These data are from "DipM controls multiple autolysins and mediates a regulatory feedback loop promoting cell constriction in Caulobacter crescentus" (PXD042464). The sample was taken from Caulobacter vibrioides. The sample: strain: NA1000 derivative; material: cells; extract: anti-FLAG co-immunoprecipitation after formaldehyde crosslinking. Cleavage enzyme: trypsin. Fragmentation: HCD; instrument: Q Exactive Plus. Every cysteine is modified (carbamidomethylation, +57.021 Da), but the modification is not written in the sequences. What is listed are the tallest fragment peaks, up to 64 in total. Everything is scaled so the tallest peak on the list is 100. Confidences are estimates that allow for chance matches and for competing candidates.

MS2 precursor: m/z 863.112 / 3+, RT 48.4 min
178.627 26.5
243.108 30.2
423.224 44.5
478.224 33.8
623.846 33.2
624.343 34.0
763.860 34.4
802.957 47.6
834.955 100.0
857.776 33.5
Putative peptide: QNFSQVTNPPIDPLRETGVM[Oxidation]SLK, probability 60%
Measured neutral mass: 2586.314 Da
Fragment annotation: b2 243.108 | int(PPID) 423.224 | y11^2+ 623.846 | y11^2+ M+1 624.343 | y15-CH4SO^2+ 802.957 | y15^2+ 834.955